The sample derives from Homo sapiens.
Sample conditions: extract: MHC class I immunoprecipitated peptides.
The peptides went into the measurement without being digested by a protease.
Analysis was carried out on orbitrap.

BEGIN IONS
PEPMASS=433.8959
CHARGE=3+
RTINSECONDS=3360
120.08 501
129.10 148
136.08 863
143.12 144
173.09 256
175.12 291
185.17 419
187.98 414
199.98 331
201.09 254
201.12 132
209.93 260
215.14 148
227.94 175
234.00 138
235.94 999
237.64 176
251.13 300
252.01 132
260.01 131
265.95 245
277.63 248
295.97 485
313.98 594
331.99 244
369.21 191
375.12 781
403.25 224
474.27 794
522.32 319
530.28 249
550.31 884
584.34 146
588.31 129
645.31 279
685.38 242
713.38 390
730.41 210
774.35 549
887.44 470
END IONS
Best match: IVAEIEDFHAR, near certain, 99%
Calculated monoisotopic mass: 1298.6619 Da | Mass error: +3.1 ppm | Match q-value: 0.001 | From protein: Mitogen-activated protein kinase 7 (MAPK7, Q13164) | Residues: 381-391 | Taxon: Homo sapiens
Identified fragments:
774.35  y6
120.08  immonium F
887.44  y7
185.17  a2
175.12  y1
645.31  y5